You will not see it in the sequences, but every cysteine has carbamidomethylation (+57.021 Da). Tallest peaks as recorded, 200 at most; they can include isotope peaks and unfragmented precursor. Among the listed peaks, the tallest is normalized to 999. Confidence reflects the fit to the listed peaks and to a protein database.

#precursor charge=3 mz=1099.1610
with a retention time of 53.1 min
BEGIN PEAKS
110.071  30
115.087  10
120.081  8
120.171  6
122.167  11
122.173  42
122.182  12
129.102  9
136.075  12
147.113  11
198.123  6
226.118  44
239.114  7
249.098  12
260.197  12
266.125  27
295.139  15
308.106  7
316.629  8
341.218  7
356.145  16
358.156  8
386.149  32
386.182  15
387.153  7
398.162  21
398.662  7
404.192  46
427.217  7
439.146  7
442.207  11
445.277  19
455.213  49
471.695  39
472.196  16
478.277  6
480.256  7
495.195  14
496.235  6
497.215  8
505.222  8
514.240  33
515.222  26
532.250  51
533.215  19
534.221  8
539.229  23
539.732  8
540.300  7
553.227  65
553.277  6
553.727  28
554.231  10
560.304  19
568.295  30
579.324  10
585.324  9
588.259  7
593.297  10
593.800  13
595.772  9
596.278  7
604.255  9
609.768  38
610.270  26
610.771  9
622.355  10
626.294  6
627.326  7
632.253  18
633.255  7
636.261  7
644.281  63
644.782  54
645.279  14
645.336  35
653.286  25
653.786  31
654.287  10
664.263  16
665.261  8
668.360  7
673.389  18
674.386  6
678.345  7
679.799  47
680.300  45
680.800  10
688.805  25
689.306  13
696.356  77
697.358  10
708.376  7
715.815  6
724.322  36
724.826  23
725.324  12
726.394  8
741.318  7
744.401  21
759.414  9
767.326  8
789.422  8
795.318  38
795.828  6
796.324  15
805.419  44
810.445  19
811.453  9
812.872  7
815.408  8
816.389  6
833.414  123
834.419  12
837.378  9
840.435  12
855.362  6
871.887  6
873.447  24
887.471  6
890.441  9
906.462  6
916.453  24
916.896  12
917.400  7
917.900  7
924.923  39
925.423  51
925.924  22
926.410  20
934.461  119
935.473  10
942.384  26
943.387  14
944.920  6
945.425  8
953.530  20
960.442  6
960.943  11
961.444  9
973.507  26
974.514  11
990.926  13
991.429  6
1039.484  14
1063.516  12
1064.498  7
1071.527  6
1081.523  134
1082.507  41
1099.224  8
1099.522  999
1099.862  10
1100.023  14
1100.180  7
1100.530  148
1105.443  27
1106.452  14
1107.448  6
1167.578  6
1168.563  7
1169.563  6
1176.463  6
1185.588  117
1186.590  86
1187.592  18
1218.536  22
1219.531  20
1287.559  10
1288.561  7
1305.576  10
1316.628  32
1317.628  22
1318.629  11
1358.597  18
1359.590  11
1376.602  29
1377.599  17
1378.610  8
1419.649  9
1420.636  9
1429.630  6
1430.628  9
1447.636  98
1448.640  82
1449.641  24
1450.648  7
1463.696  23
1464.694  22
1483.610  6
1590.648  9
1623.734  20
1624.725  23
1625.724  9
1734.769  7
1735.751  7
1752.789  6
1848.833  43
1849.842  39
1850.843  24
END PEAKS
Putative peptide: HQNDHYFYLSAAPQCFMPDYHLDNAIK (prob. 0.99)
Modifications: only the fixed ones | Chemical formula: C149H207N39O43S2 | Theoretical neutral mass: 3294.4651 Da | Precursor mass error: -1.2 ppm
Ions assigned: 1185.59 (y10), 1447.64 (b12), 1186.59 (y10 isotope), 1448.64 (b12 isotope), 553.23 (b8^2), 644.28 (b10-H2O^2), 644.78 (b10-H2O^2 isotope), 925.42 (y15^2 isotope), 679.80 (b11-H2O^2), 680.30 (b11-H2O^2 isotope), 226.12 (int. PQ), 1848.83 (y15), 924.92 (y15^2), 471.70 (b7^2), 1849.84 (y15 isotope), 609.77 (b9^2), 795.32 (b6), 724.32 (b12^2), 1316.63 (y11), 386.15 (int. PQC), 653.79 (b10^2 isotope), 110.07 (immonium H), 1376.60 (b11), 553.73 (b8^2 isotope), 266.13 (b2), 1105.44 (b8), 942.38 (b7), 610.27 (b9^2 isotope), 973.51 (y8), 688.81 (b11^2), 653.29 (b10^2), 1850.84 (y15 2nd isotope), 1449.64 (b12 2nd isotope), 1624.73 (y13 isotope), 1463.70 (y12), 724.83 (b12^2 isotope), 1317.63 (y11 isotope), 925.92 (y15^2 2nd isotope), 1218.54 (b9), 1464.69 (y12 isotope), 398.16 (b6^2), 1623.73 (y13), 1219.53 (b9 isotope), 810.45 (y7), 533.22 (int. PQCF), 560.30 (y5), 445.28 (y4), 673.39 (y6), 1358.60 (b11-H2O), 1187.59 (y10 2nd isotope), 632.25 (b5), 1377.60 (b11 isotope), 472.20 (b7^2 isotope), 796.32 (b6 isotope), 645.28 (b10-H2O^2 2nd isotope), 495.20 (b4), 1106.45 (b8 isotope), 943.39 (b7 isotope), 1039.48 (y18^2), 593.80 (y10^2 isotope), 689.31 (b11^2 isotope), 249.10 (b2-NH3), 136.08 (immonium Y), 725.32 (b12^2 2nd isotope), 260.20 (y2), 916.90 (b15^2), 147.11 (y1), 960.94 (y16^2 isotope), 1359.59 (b11-H2O isotope), 1318.63 (y11 2nd isotope), 974.51 (y8 isotope), 680.80 (b11-H2O^2 2nd isotope), 554.23 (b8^2 2nd isotope), 593.30 (y10^2), 1287.56 (b10-H2O), 1305.58 (b10), 654.29 (b10^2 2nd isotope), 1419.65 (a12), 1625.72 (y13 2nd isotope), 604.26 (a5), 610.77 (b9^2 2nd isotope), 961.44 (y16^2 2nd isotope), 129.10 (y1-H2O), 1430.63 (b12-H2O isotope), 811.45 (y7 isotope), 534.22 (int. PQCF isotope), 316.63 (b5^2), 120.08 (immonium F), 1378.61 (b11 2nd isotope), 767.33 (a6), 1450.65 (b12 3rd isotope), 1168.56 (y10-NH3), 387.15 (int. PQC isotope), 398.66 (b6^2 isotope), 308.11 (int. CF), 439.15 (int. CFM), 917.40 (b15^2 isotope), 633.26 (b5 isotope), 917.90 (b15^2 2nd isotope), 1734.77 (y14-NH3), 741.32 (int. PDYHLD), 1288.56 (b10-H2O isotope), 198.12 (int. PQ-CO), 1429.63 (b12-H2O), 674.39 (y6 isotope), 626.29 (int. PDYHL), 1107.45 (b8 2nd isotope), 960.44 (y16^2), 715.82 (b12-NH3^2), 1167.58 (y10-H2O), 1169.56 (y10-NH3 isotope)

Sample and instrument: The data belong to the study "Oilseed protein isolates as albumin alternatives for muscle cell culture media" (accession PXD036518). Conditions of this sample: organism: Glycine max; material: soybean protein isolate; extract: alkaline extraction, acid precipitation, soluble at pH 7.2, ultrafiltration 3 kDa. Digestion was done with trypsin. Instrument = Orbitrap Exploris 480; fragmentation = HCD.